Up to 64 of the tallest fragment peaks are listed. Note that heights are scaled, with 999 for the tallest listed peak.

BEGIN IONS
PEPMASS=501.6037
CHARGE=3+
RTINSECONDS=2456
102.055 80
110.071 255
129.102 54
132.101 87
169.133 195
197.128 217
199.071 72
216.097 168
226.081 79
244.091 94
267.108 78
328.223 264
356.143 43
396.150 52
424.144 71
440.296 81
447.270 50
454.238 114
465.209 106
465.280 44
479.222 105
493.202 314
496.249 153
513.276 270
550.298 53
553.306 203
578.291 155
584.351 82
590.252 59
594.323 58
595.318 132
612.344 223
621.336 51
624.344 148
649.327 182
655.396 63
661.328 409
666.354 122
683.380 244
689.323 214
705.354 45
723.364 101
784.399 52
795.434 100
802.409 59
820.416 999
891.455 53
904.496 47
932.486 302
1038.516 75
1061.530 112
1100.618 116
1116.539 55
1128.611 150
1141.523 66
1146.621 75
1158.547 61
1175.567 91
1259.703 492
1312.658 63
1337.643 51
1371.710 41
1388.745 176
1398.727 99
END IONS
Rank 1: NELRVAPEEHPVL
Estimated confidence: 99%
PTMs: none
Molecular formula: C66H107N19O21
Theoretical neutral mass: 1501.7889 Da
Error: +0.3 ppm
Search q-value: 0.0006
Annotated peaks:
- immonium E, 102.055
- immonium H, 110.071
- y1, 132.101
- int. PV-CO, 169.133
- int. PV, 197.128
- a2, 216.097
- b2-H2O, 226.081
- b2, 244.091
- int. EH, 267.108
- y3, 328.223
- int. PEE, 356.143
- int. EEH, 396.150
- int. LRVA, 440.296
- y4-H2O, 447.270
- y4, 465.280
- int. PEEH, 493.202
- b4-NH3, 496.249
- b4, 513.276
- a5, 584.351
- int. PEEHP, 590.252
- y5, 594.323
- b5-NH3, 595.318
- b5, 612.344
- b6-NH3, 666.354
- b6, 683.380
- int. PEEHPV, 689.323
- y6-H2O, 705.354
- y6, 723.364
- y7-H2O, 802.409
- y7, 820.416
- y8, 891.455
- b9, 1038.516
- y10-H2O, 1128.611
- y10, 1146.621
- b10-NH3, 1158.547
- b10, 1175.567
- y11, 1259.703
- y12, 1388.745

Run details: In terms of species, the sample is from Mus musculus. Tissue homogenised in 6M guanidine HCl, proteins precipitated with 80% acetonitrile, HLB micro-elution SPE, reduction and alkylation; nano and normal flow LC-MS/MS on Ultimate 3000 with Q Exactive Plus, data-dependent acquisition, intact peptide search. Conditions of this sample: extract: 80% acetonitrile supernatant, HLB solid phase extraction, reduced and alkylated peptides. Measurement was carried out with no protease digestion.